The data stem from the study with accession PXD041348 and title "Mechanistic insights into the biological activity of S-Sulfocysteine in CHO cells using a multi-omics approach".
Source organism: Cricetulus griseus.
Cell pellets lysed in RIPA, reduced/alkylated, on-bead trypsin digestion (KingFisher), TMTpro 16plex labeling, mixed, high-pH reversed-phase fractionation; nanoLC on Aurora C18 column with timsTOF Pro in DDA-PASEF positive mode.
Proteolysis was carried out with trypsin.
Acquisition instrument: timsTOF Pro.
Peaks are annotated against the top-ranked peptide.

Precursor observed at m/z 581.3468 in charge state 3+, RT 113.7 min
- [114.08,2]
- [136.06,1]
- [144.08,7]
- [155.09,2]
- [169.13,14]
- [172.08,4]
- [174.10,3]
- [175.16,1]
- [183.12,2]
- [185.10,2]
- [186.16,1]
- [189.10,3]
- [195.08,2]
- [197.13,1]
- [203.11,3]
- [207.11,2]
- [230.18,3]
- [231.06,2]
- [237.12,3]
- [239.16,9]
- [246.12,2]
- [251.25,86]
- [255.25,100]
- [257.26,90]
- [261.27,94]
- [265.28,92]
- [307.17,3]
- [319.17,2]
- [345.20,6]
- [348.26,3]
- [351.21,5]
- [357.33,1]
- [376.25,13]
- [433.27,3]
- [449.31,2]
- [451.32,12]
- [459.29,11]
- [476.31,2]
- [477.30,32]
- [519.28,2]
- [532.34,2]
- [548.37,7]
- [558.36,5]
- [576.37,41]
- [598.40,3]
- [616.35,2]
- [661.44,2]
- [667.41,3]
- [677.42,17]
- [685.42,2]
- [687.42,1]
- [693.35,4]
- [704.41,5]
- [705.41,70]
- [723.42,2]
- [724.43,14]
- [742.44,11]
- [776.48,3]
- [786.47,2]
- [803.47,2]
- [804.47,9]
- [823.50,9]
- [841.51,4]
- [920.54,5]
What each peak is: 348.26 = a1, 376.25 = b1, 449.31 = a2, 451.32 = y1, 459.29 = b2-H2O, 477.30 = b2, 548.37 = a3, 558.36 = b3-H2O, 576.37 = b3, 598.40 = y2, 667.41 = y3-H2O, 677.42 = a4, 685.42 = y3, 705.41 = b4, 724.43 = y4-H2O, 742.44 = y4, 776.48 = a5, 786.47 = b5-H2O, 804.47 = b5, 823.50 = y5-H2O, 841.51 = y5, 920.54 = y6-H2O
Proposed peptides: {"[TMTpro]-ATVEVPVGSFK[TMTpro]": "99%"}
Monoisotopic mass: 1741.0271 Da
Intensity explained: 33%
Bond coverage: 10 of 10
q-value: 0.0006
Stretches of unproven order: none